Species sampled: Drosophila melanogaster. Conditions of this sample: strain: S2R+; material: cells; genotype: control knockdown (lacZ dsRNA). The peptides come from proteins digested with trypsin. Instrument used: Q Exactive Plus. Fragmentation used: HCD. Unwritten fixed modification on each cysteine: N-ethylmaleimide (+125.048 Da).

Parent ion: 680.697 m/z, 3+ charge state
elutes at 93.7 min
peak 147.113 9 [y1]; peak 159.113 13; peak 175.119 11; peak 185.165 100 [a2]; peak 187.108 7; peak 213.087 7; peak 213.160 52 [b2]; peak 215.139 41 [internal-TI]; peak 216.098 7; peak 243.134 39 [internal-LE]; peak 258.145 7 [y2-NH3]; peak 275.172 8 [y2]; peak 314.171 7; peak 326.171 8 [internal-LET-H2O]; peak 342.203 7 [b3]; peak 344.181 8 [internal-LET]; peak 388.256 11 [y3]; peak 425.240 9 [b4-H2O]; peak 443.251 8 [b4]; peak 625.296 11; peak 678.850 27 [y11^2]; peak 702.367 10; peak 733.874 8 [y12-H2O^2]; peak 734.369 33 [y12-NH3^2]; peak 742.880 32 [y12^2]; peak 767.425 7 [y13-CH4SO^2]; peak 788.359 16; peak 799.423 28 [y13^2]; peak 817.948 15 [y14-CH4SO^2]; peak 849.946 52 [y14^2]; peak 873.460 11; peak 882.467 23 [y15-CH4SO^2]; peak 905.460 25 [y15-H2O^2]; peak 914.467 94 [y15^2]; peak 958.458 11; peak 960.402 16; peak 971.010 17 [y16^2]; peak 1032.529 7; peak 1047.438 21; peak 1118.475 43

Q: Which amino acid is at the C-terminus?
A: Lysine, written K.

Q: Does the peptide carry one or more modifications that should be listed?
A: Yes: oxidation on M9.

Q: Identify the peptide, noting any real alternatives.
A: VLETIQAQM[+15.9949]EEHKVLQK, confident, 99%

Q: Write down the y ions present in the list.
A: y1, y2, y3, y11, y12, y13, y14, y15 and y16.

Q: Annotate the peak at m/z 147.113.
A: At m/z 147.113 the ion is y1, which denotes the last residue (K), charge 1+.